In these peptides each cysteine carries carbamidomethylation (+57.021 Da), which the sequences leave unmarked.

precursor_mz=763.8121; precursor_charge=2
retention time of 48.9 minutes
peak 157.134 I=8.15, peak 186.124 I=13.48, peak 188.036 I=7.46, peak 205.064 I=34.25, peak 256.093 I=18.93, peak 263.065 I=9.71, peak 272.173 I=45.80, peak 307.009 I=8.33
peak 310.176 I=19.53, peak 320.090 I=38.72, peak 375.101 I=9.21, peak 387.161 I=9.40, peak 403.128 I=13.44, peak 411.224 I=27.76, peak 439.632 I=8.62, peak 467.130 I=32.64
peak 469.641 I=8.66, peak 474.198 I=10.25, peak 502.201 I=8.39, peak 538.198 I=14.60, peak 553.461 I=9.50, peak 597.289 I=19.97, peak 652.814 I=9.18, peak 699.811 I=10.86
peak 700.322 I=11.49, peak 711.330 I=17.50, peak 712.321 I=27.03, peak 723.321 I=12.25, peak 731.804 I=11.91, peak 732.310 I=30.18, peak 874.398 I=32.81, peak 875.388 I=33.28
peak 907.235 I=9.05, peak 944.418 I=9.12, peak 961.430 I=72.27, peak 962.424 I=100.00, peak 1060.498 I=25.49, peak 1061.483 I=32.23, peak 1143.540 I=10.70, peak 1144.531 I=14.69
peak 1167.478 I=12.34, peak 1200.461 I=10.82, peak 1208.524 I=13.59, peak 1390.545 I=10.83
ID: M[Oxidation]GDM[Oxidation]VSYNGETYK
Conf.: 0.99
PTMs: oxidation on M1 and oxidation on M4
Share of listed intensity explained: 42%
Backbone bonds with an ion: 9 of 12
Organism: Ramazzottius varieornatus
Precursor neutral mass: 1525.610 Da
Residues whose order the peaks leave open: M1-G2, G9-E10, Y12-K13
Peak assignments:
| m/z | ion |
|---|---|
| 961.430 | y8 |
| 320.090 | b3 |
| 205.064 | b2 |
| 874.398 | y7 |
| 467.130 | b4 |
| 411.224 | y3 |
| 1060.498 | y9 |
| 597.289 | y5 |
| 310.176 | y2 |
| 256.093 | b3-CH4SO |
| 711.330 | y6 |
| 403.128 | b4-CH4SO |
| 1143.540 | y10-CH4SO |
| 502.201 | b5-CH4SO |

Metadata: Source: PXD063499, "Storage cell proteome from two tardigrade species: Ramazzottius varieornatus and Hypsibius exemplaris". Organisms in this study: Ramazzottius varieornatus and Hypsibius exemplaris. The sample: material: storage cells; treatment: starved 48 h. Enzyme: trypsin. For these measurements the instrument was Orbitrap Exploris 480 and fragmentation was done by HCD.